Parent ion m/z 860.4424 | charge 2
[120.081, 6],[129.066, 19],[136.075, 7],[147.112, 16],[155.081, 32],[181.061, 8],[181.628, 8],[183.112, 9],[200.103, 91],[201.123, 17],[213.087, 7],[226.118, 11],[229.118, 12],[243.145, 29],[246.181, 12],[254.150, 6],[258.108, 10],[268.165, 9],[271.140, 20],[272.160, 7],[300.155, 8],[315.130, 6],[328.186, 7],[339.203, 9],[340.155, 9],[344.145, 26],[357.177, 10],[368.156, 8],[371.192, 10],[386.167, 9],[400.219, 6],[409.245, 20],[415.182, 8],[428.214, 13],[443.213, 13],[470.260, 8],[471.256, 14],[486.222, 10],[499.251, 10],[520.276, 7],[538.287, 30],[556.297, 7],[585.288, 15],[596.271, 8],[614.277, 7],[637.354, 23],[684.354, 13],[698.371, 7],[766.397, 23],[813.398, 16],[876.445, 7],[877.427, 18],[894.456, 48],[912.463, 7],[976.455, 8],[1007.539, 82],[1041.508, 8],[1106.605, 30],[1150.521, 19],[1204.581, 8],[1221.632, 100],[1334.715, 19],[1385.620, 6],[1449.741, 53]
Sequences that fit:
1. AGAAN[Deamidated]LDVIQEVEYVK (confidence 99%)
Formula: C76H122N18O27
Calculated mass: 1718.8727 Da
Mass error: -1.4 ppm
Bonds covered: 14 of 15
Stretches of unproven order: A1-G2
Ions assigned: [(147.112, "y1"), (246.181, "y2"), (409.245, "y3"), (538.287, "y4"), (637.354, "y5"), (766.397, "y6"), (894.456, "y7"), (1007.539, "y8"), (1106.605, "y9"), (1221.632, "y10"), (1334.715, "y11"), (1449.741, "y12"), (129.066, "b2"), (200.103, "b3"), (271.140, "b4"), (386.167, "b5"), (499.251, "b6"), (614.277, "b7"), (520.276, "y4-H2O"), (876.445, "y7-H2O"), (877.427, "y7-NH3"), (368.156, "b5-H2O"), (596.271, "b7-H2O"), (243.145, "a4"), (471.256, "a6"), (201.123, "internal-N[Deamidated]L-CO"), (229.118, "internal-N[Deamidated]L"), (258.108, "internal-QE"), (300.155, "internal-AN[Deamidated]L"), (315.130, "internal-GAAN[Deamidated]"), (328.186, "internal-LDV"), (344.145, "internal-N[Deamidated]LD"), (357.177, "internal-QEV"), (371.192, "internal-IQE"), (415.182, "internal-AN[Deamidated]LD"), (443.213, "internal-N[Deamidated]LDV"), (470.260, "internal-VIQE"), (486.222, "internal-QEVE"), (136.075, "immonium Y")]

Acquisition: The sample was prepared from Arabidopsis thaliana. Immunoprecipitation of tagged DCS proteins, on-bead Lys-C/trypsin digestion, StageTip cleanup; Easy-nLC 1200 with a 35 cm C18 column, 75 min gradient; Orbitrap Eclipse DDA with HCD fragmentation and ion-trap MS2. The sample: genotype: DCS2 overexpression (YFP tag); treatment: immunoprecipitation bait DCS2 (YFP tag). The peptides result from digestion with trypsin. Fragmentation = HCD.